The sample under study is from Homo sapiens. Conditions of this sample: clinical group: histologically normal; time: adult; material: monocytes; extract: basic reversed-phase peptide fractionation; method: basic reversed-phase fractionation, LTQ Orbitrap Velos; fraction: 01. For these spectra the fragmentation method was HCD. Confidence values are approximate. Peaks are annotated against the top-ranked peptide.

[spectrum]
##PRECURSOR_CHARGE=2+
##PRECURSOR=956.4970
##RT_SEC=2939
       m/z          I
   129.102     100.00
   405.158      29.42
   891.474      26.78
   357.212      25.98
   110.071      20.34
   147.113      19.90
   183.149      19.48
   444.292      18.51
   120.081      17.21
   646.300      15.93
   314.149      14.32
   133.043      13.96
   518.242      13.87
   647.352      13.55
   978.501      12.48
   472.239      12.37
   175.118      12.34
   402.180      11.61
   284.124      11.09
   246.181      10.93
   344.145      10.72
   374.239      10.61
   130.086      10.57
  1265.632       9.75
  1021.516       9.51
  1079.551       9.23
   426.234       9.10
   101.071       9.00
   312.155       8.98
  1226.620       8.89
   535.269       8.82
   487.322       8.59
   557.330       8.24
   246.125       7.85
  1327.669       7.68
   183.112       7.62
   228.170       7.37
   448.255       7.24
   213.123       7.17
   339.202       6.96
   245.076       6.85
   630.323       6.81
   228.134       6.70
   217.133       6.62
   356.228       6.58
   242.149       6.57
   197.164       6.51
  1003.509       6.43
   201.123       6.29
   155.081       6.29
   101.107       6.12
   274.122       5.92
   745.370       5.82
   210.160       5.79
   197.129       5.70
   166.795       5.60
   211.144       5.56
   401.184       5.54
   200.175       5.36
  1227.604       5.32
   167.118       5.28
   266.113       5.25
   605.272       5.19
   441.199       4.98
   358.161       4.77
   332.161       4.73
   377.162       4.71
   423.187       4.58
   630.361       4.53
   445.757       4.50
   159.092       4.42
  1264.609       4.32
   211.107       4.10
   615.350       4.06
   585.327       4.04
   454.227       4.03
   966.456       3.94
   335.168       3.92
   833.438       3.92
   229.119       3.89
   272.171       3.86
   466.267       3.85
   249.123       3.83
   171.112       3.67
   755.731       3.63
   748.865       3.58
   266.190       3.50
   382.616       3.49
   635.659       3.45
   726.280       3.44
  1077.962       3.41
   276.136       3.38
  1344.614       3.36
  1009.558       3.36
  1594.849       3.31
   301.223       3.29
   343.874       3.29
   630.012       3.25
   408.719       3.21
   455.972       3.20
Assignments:
129.102 y_1-H2O
405.158 int. PFC[+57.0215]
891.474 y_7
357.212 b_3
147.113 y_1
120.081 F immonium
646.300 int. PFC[+57.0215]LQ
314.149 int. SPF-H2O
133.043 C(cam) immonium
518.242 int. PFC[+57.0215]L
647.352 y_5
978.501 y_8
472.239 b_4
402.180 int. C[+57.0215]LQ
246.181 y_2
344.145 int. VED
374.239 y_3
130.086 y_1-NH3
1265.632 b_11
1021.516 b_9
1079.551 y_9
101.071 Q immonium
1226.620 y_10
487.322 y_4
557.330 a_5
1327.669 y_11
228.170 b_2
339.202 b_3-H2O
630.323 y_5-NH3
356.228 y_3-H2O
1003.509 b_9-H2O
101.107 a_1
745.370 int. PFC[+57.0215]LQV
210.160 b_2-H2O
211.144 b_2-NH3
200.175 a_2
358.161 int. EDL
332.161 int. SPF
585.327 b_5
454.227 b_4-H2O
833.438 b_7
Likeliest peptide: KVEDLTFTSPFC[+57.0215]LQVK
Match probability: 99%
PTMs: carbamidomethylation on C12
Elemental formula: C87H138N20O26S
Precursor error: -0.9 ppm
Intensity explained: 60%
Backbone bonds with an ion: 13 of 15
Protein match: Protein arginine N-methyltransferase 1 (PRMT1, Q99873)
Residues: 261-276
Taxon: Homo sapiens
Observed mass: 1910.979 Da
Stretches of unproven order: K1-V2, P10-F11